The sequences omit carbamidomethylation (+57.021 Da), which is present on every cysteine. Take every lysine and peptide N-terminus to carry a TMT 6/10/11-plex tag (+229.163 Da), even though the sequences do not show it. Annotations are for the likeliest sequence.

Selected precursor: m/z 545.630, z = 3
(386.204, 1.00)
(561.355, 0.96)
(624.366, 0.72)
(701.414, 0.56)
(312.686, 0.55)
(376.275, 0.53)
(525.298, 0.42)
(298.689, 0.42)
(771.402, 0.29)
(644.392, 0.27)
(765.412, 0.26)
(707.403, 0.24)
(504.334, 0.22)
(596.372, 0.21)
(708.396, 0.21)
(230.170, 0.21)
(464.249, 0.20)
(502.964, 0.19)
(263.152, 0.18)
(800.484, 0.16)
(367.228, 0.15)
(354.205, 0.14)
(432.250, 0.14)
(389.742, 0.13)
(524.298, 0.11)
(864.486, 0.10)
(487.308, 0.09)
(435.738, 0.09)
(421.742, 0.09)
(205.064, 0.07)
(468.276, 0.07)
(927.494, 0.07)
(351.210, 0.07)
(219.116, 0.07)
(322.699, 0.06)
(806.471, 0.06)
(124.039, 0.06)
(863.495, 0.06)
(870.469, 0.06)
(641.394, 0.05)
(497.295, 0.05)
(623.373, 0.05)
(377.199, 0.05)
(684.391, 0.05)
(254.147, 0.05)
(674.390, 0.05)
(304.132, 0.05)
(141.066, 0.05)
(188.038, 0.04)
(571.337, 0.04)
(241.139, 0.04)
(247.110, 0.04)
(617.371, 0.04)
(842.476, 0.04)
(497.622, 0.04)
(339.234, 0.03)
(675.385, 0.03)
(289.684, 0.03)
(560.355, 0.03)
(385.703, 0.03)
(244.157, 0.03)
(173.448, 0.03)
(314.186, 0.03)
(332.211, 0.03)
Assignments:
| m/z | ion |
|---|---|
| 205.064 | internal GM[Oxidation] |
| 219.116 | internal VM[Oxidation]-CO |
| 230.170 | tag ion |
| 244.157 | y_2-NH3++ |
| 247.110 | internal VM[Oxidation] |
| 254.147 | b_3-H2O++ |
| 263.152 | b_3++ |
| 304.132 | internal GVM[Oxidation] |
| 312.686 | b_4++ |
| 339.234 | a_1 |
| 367.228 | b_1 |
| 376.275 | y_1 |
| 377.199 | b_5-H2O++ |
| 386.204 | b_5++ |
| 435.738 | b_6++ |
| 464.249 | b_7++ |
| 468.276 | b_2 |
| 487.308 | y_2-NH3 |
| 504.334 | y_2 |
| 524.298 | parent-CH4SO+++ |
| 525.298 | b_3 |
| 561.355 | y_3 |
| 596.372 | a_4 |
| 624.366 | b_4 |
| 644.392 | y_4-CH4SO |
| 701.414 | y_5-CH4SO |
| 707.403 | b_5-CH4SO |
| 708.396 | y_4 |
| 765.412 | y_5 |
| 771.402 | b_5 |
| 800.484 | y_6-CH4SO |
| 806.471 | b_6-CH4SO |
| 842.476 | a_6 |
| 863.495 | b_7-CH4SO |
| 864.486 | y_6 |
| 870.469 | b_6 |
| 927.494 | b_7 |
Best match: HTGVM[Oxidation]VGM[Oxidation]GQK
Certainty: almost certain, 99%
PTMs: oxidation on M5 and oxidation on M8
Chemical formula: C63[13C]8H121N17[15N]2O20S2
Calculated monoisotopic mass: 1633.8686 Da
Share of listed intensity explained: 81%
Bond coverage: 10 of 10

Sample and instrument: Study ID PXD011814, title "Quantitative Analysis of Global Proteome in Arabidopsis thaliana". The analysed material came from Arabidopsis thaliana. Experimental condition: material: seedling. Digestion: trypsin. Data were collected with HCD fragmentation on Q Exactive.